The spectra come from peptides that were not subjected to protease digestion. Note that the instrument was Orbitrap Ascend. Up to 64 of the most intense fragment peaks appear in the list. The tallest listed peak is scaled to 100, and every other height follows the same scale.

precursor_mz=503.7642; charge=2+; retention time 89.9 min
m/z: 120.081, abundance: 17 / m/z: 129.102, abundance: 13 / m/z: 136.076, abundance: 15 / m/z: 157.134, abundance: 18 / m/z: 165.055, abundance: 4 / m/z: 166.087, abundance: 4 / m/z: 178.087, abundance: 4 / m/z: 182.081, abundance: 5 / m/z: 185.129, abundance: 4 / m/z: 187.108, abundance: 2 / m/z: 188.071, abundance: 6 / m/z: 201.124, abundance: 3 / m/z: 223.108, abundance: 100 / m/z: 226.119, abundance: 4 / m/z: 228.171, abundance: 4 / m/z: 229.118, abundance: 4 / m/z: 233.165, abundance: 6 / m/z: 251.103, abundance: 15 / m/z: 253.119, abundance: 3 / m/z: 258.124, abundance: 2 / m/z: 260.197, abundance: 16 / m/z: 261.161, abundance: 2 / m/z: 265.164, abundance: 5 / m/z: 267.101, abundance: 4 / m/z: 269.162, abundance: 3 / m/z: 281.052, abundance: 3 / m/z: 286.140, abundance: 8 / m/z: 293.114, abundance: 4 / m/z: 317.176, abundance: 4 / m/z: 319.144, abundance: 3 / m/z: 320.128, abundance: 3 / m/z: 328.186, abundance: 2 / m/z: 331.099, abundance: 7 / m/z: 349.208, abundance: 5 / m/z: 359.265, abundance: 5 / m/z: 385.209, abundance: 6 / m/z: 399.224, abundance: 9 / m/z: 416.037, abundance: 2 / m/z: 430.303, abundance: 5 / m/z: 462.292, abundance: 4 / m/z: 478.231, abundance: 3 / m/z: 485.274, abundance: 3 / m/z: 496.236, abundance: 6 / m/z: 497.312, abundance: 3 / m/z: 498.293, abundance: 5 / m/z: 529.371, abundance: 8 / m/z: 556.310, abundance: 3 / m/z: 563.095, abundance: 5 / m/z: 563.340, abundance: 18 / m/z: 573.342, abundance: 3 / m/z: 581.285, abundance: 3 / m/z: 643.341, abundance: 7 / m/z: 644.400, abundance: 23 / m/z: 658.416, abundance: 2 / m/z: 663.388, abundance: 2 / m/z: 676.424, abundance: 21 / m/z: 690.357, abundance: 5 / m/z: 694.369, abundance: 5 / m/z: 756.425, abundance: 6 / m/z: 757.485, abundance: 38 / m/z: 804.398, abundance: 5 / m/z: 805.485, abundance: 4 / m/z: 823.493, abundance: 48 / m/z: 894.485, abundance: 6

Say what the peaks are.
269.162 = y2 +HL; 556.310 = y5 +SLS; 643.341 = y6 +S; 756.425 = y7 +L; 251.103 = b2 +SY; 223.108 = a2; 136.076 = imm. Y

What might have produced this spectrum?
SYLSSLSHL
Estimated confidence: 98%
Next best: none in contention
Further peaks fit a co-eluting peptide: SYIDVAVKL [z=2] - 260.197 = y2; 359.265 = y3; 430.303 = y4; 529.371 = y5; 644.400 = y6; 757.485 = y7